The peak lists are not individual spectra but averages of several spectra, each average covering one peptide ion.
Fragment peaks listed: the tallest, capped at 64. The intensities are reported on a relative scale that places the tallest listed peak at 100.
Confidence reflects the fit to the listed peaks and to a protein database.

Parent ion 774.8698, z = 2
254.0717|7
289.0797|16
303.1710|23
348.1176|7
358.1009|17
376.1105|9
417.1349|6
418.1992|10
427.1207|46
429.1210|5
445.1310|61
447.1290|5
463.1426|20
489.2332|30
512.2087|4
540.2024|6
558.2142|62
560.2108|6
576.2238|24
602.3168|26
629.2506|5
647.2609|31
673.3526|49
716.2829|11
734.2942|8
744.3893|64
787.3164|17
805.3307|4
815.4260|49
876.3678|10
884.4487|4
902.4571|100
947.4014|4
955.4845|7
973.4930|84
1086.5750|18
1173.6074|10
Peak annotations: 289.0797: b2, 303.1710: y2, 348.1176: a3, 358.1009: b3-H2O, 376.1105: b3, 418.1992: y3, 445.1310: b4-H2O, 463.1426: b4, 489.2332: y4, 558.2142: b5-H2O, 576.2238: b5, 602.3168: y5, 629.2506: b6-H2O, 647.2609: b6, 673.3526: y6, 716.2829: b7-H2O, 734.2942: b7, 744.3893: y7, 787.3164: b8-H2O, 805.3307: b8, 815.4260: y8, 876.3678: b9, 884.4487: y9-H2O, 902.4571: y9, 947.4014: b10, 955.4845: y10-H2O, 973.4930: y10, 1086.5750: y11, 1173.6074: y12
Assignment: (ac)-MDSSLASAAAIADQR, firm
Chemical formula: C62H105N19O25S
Matched intensity: 90%
Backbone bonds with an ion: 12 of 14

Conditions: Sampled organism(s): Zea mays. Tandem mass spectra were obtained by CID.